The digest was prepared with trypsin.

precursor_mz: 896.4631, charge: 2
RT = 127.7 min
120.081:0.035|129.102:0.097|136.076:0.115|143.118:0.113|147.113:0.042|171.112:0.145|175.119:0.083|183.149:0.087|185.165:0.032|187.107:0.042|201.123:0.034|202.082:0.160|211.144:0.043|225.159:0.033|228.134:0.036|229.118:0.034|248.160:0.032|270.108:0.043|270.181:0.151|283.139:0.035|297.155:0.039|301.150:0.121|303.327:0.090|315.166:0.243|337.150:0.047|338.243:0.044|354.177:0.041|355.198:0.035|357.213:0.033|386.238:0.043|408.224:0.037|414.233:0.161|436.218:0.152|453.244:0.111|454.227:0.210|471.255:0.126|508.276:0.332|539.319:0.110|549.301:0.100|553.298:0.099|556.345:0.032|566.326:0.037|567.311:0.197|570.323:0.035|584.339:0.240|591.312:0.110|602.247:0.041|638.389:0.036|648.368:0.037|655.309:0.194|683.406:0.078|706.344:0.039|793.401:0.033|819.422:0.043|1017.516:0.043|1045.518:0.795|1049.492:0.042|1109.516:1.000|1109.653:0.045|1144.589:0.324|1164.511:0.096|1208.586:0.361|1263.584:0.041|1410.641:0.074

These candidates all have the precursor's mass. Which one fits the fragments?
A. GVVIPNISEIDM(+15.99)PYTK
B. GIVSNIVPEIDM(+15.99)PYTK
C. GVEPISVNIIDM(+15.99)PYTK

B

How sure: 0.99
Annotated peaks: y1-H2O at 129.102, Imm-Y at 136.076, a2 at 143.118, y1 at 147.113, b2 at 171.112, int VS at 187.107, int ID-CO at 201.123, int SN at 202.082, int NI at 228.134, int ID at 229.118, y2 at 248.160, b3 at 270.181, int VSN-H2O at 283.139, int SNI-H2O at 297.155, int VSN at 301.150, int SNI at 315.166, b4 at 357.213, int IVSN at 414.233, b5-H2O at 453.244, b5-NH3 at 454.227, b5 at 471.255, y4 at 508.276, a6 at 556.345, b6-H2O at 566.326, b6-NH3 at 567.311, b6 at 584.339, y5-CH4SO at 591.312, int PEIDM(+15.99) at 602.247, y5 at 655.309, b7 at 683.406, y6-CH4SO at 706.344, y7-CH4SO at 819.422, y9-CH4SO at 1045.518, y9 at 1109.516, y10-CH4SO at 1144.589, y10 at 1208.586